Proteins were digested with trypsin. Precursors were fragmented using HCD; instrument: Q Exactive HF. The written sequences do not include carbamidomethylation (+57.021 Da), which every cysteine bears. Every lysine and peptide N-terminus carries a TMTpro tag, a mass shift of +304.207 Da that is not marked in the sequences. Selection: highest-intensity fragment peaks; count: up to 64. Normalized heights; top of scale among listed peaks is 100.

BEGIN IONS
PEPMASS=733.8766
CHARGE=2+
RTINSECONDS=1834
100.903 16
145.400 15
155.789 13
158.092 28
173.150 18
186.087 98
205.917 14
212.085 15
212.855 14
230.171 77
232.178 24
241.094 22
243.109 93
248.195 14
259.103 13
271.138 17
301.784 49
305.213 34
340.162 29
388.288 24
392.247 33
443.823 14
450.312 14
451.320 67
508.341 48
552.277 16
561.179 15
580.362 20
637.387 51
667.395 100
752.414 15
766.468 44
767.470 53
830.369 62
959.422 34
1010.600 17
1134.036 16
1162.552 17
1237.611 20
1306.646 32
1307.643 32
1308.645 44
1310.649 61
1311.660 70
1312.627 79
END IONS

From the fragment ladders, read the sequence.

From precursor m/z 733.8766 and charge 2+, the neutral mass comes to 1465.739 Da.

y ions: C-terminus first, starting mass water plus a proton (19.018):
y1 451.320: +432.302 = K(+304.21)
y2 508.341: +57.021 = G
y3 637.387: +129.046 = E
y4 752.414: +115.027 = D
Interval from the last y ion to the full peptide (MH+): 714.33 = an open gap

Start at 1.007 (a proton) and follow the b series from the N-terminus:
b1 392.247: +391.240 = S with the terminal +304.21
b2 552.277: +160.030 = C(+57.02)
b4 830.369: +278.092 = tentatively D + Y, or F + M, or M + M(+15.99), order unknown
b5 959.422: +129.053 = E
Step from the final b ion to the whole peptide (MH+ - H2O): 489.31 = tentatively G + K(+304.21), order unknown

Given the precursor mass, the b ion at 552.277 and the y ion at 752.414 break bonds that are 163.06 apart: Y

The peptide that matches is SCYDEGK, with a calculated mass of 1465.737 Da.

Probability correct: 0.99
Ions assigned: {"451.320": "y1", "508.341": "y2", "637.387": "y3", "752.414": "y4", "392.247": "b1", "552.277": "b2", "830.369": "b4", "959.422": "b5", "305.213": "whole tag"}